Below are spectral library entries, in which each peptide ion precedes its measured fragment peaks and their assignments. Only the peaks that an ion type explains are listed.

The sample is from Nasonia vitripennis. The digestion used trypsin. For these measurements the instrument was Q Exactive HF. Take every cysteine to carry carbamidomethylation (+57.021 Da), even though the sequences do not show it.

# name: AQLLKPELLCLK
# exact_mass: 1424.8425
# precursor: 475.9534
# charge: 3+
m/z | интенсивность [%] | отнесение
101.071 | 3 | Q immonium
102.055 | 5 | E immonium
129.102 | 100 | y1-H2O
130.086 | 12 | y1-NH3
147.112 | 31 | y1
183.076 | 16 | b2-NH3
200.103 | 24 | b2
242.185 | 10 | y2-H2O
260.195 | 13 | y2
388.217 | 4 | y6^2+
420.223 | 5 | y3
436.747 | 6 | y7^2+
500.792 | 14 | y8^2+
533.309 | 4 | y4
613.879 | 4 | y10^2+
646.383 | 3 | y5
669.397 | 4 | y11-NH3^2+
775.436 | 8 | y6
872.489 | 54 | y7
END
P(correct): 99%

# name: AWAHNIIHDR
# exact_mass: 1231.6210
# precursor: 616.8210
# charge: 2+
m/z | интенсивность [%] | отнесение
86.097 | 59 | L/I immonium
110.071 | 55 | H immonium
158.093 | 3 | y1-NH3
159.092 | 8 | W immonium
175.119 | 80 | y1
209.103 | 31 | int AH
230.129 | 30 | a2
252.108 | 11 | int HN
258.123 | 52 | b2
290.145 | 12 | y2
323.146 | 10 | int AHN
329.159 | 5 | b3
365.190 | 4 | int HNI
410.184 | 3 | y3-NH3
427.204 | 35 | y3
438.227 | 22 | a4
452.740 | 88 | y7^2+
466.218 | 20 | b4
488.257 | 63 | y8^2+
540.290 | 47 | y4
572.785 | 4 | y9-NH3^2+
580.265 | 21 | b5
581.294 | 17 | y9^2+
607.812 | 4 | precursor-H2O^2+
608.309 | 20 | precursor-NH3^2+
653.371 | 41 | y5
665.351 | 4 | a6
676.318 | 4 | b6-NH3
693.339 | 22 | b6
750.391 | 6 | y6-NH3
767.413 | 100 | y6
806.423 | 10 | b7
887.449 | 4 | y7-NH3
904.476 | 52 | y7
975.511 | 62 | y8
1058.532 | 5 | b9
END
P(correct): 99%

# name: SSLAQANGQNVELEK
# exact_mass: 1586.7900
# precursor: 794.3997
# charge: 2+
m/z | интенсивность [%] | отнесение
129.102 | 37 | y1-H2O
147.113 | 46 | y1
200.102 | 11 | int AQ
258.144 | 8 | y2-H2O
270.144 | 79 | b3-H2O
276.155 | 8 | y2
288.154 | 70 | b3
313.188 | 12 | int LAQ
359.192 | 48 | b4
389.238 | 31 | y3
430.230 | 9 | y7^2+
518.279 | 37 | y4
731.390 | 16 | y6
916.477 | 47 | y8
1030.518 | 75 | y9
1070.534 | 12 | b11
1084.517 | 12 | y10-NH3
1101.559 | 100 | y10
1212.581 | 41 | y11-NH3
1229.610 | 31 | y11
END
P(correct): 99%

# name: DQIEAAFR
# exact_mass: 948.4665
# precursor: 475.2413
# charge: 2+
m/z | интенсивность [%] | отнесение
84.045 | 6 | E-H2O immonium
86.097 | 100 | L/I immonium
88.040 | 20 | a1
101.071 | 2 | Q immonium
102.055 | 6 | E immonium
120.081 | 36 | F immonium
129.112 | 2 | R immonium
158.092 | 26 | y1-NH3
175.119 | 21 | y1
215.138 | 6 | int IE-CO
216.098 | 2 | a2
226.082 | 7 | b2-H2O
227.066 | 11 | b2-NH3
243.133 | 4 | int IE
244.092 | 40 | b2
322.187 | 2 | y2
357.175 | 1 | b3
376.197 | 2 | y3-NH3
393.223 | 6 | y3
464.262 | 18 | y4
575.294 | 5 | y5-H2O
593.304 | 27 | y5
706.387 | 24 | y6
END
P(correct): 99%